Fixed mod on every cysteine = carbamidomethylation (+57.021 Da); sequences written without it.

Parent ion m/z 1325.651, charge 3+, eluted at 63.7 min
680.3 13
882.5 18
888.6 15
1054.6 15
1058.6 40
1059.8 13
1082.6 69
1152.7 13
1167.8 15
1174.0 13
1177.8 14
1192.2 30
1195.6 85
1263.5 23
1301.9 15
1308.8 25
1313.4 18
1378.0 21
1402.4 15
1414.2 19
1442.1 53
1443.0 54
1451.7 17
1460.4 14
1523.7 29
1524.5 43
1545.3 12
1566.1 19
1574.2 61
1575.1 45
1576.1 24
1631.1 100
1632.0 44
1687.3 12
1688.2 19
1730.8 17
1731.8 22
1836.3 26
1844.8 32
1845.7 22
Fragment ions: y8 at 888.6, y10 +GI at 1058.6, y12 +KD at 1301.9, y25(2+) at 1378.0, y27(2+) +GA at 1442.1, y28(2+) +Y at 1523.7, y29(2+) +T at 1574.2, y31(2+) +II at 1687.3, y32(2+) +S at 1730.8, b14 at 1451.7, b31(3+) at 1082.6, b32(2+) +E at 1688.2, y34(2+) or b35(2+) at 1844.8, y10 iso1 at 1059.8
Possible sequences:
1) EGTDLSIITYGAMVHESLKAADELEKDGISAEVVDLR (prob. 90%)
Modified residues: none
Taxon: Bacillus subtilis

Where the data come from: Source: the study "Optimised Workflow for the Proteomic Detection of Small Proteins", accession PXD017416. The analysed material came from Bacillus subtilis subsp. subtilis str. 168. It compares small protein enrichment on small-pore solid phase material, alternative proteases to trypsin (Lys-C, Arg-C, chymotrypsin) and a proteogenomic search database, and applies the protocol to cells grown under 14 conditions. Recorded for this sample: strain: 168 trp+; material: cells (intracellular proteins); extract: Arg-C digest; method: LTQ Orbitrap Elite, CID. The protease used was trypsin. Fragmentation was carried out by CID. Expect fragment mass errors of up to 0.5 m/z.